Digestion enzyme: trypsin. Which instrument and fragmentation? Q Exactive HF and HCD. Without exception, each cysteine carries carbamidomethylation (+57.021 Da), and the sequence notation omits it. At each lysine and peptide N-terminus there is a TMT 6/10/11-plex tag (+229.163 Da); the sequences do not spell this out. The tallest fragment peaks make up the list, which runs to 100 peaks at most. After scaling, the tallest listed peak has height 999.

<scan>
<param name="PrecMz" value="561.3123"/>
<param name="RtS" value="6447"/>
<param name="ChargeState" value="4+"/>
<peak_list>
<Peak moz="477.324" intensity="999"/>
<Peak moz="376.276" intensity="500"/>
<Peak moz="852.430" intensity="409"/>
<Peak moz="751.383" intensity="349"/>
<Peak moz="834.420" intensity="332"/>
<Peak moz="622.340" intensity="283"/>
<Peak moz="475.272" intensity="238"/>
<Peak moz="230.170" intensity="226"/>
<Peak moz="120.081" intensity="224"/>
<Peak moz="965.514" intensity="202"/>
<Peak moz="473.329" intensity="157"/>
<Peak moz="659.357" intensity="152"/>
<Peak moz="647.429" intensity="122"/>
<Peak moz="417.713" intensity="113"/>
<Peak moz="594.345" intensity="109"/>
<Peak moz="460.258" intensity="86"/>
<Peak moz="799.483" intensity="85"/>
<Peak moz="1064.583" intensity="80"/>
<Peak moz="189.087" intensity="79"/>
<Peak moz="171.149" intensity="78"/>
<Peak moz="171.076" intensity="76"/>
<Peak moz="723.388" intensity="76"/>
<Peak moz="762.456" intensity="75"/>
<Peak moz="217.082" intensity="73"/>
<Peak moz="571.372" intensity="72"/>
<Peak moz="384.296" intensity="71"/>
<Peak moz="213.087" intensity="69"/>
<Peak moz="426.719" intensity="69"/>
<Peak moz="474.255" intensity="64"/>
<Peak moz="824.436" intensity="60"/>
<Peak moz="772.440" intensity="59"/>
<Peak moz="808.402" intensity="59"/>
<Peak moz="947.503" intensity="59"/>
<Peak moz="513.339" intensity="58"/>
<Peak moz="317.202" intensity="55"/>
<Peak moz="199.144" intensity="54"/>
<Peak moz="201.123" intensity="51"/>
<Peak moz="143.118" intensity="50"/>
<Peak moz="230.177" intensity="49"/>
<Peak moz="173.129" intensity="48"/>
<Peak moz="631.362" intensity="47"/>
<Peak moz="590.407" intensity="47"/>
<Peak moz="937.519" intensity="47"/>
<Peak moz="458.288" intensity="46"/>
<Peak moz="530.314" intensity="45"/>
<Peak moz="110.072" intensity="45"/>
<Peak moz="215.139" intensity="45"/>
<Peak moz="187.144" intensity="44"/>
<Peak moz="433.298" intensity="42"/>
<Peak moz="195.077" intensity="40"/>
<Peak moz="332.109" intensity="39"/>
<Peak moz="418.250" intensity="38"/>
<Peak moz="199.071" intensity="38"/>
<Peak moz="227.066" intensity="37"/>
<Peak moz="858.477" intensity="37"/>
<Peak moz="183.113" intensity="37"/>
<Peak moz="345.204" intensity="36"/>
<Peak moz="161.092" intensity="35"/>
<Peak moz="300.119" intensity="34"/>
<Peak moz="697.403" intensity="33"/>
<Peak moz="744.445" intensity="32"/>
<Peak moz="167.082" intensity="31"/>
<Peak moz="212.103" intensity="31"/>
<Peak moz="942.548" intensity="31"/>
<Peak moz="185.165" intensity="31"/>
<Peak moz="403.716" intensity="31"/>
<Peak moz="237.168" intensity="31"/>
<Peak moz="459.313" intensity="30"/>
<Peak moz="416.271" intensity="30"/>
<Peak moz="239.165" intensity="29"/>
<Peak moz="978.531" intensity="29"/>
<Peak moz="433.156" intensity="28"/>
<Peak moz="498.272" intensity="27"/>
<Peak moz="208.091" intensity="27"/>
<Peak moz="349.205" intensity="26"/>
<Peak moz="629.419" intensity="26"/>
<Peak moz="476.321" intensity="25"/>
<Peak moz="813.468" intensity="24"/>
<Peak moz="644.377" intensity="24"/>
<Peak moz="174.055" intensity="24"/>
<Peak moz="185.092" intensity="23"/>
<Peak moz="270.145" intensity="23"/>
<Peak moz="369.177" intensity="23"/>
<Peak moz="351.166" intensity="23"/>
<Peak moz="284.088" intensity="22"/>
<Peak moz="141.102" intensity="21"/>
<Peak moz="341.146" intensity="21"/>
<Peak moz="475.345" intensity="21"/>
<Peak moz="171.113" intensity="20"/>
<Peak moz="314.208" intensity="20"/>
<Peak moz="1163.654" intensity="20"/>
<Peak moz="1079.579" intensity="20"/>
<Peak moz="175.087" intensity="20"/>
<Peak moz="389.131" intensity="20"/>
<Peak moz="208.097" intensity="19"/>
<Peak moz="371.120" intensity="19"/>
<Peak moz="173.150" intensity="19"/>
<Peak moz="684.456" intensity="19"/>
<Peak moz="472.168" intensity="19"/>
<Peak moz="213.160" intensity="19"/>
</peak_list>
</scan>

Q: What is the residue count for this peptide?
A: The peptide is 17 residues long.

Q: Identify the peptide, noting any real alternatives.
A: STGFETLVVTSEDGITK (firm)

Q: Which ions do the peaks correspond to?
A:
120.081: imm F
143.118: GI-CO internal
161.092: TS-CO internal
171.076: TS-H2O internal
171.113: GI internal
171.149: VV-CO internal
173.129: VT-CO internal
183.113: VT-H2O internal
185.165: LV-CO internal
187.144: TL-CO internal
189.087: TS internal
199.071: SE-H2O internal
199.144: VV internal
201.123: VT internal
213.160: LV internal
215.139: TL internal
217.082: SE internal
230.170: whole tag
239.165: y2(2+)
314.208: TLV internal
317.202: b1
332.109: SED internal
376.276: y1
389.131: SEDG internal
418.250: b2
433.156: TSED internal
459.313: y2-H2O
475.272: b3
477.324: y2
590.407: y3
594.345: a4
622.340: b4
629.419: y4-H2O
647.429: y4
723.388: a5
744.445: y5-H2O
751.383: b5
762.456: y5
824.436: a6
834.420: b6-H2O
852.430: b6
937.519: a7
947.503: b7-H2O
965.514: b7
978.531: y7
1064.583: b8
1079.579: y8
1163.654: b9

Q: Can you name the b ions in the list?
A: b1, b2, b3, b4, b5, b6, b7, b8 and b9.

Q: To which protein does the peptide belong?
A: Enoyl-CoA delta isomerase 2 (ECI2, O75521), residues 136 to 152.

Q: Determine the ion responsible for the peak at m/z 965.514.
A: The identity of the m/z 965.514 peak is b7: the first 7 residues (STGFETL), charge 1+.

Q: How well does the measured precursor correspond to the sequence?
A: The expected m/z is 561.3109, making the error +2.5 ppm.